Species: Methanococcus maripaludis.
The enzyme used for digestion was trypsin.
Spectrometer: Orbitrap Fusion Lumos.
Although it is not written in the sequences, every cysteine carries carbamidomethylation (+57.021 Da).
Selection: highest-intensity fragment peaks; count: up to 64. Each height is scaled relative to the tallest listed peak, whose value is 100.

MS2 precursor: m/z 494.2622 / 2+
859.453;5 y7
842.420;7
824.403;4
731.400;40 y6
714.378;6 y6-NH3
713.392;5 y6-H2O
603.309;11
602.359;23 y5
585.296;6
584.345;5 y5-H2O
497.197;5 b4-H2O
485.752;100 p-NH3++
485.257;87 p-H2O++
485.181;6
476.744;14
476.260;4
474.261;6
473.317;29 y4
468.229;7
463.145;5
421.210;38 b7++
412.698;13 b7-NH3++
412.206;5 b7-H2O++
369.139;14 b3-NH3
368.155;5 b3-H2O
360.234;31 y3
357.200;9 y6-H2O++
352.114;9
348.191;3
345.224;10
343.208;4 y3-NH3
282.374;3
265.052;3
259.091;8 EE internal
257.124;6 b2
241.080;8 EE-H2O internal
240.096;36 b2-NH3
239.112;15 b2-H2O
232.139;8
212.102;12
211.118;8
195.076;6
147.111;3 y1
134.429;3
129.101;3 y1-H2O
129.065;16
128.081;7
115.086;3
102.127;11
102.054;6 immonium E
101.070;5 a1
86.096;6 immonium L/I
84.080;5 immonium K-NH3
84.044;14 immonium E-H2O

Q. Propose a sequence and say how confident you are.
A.
1. QQEELGRK	near certain, 99%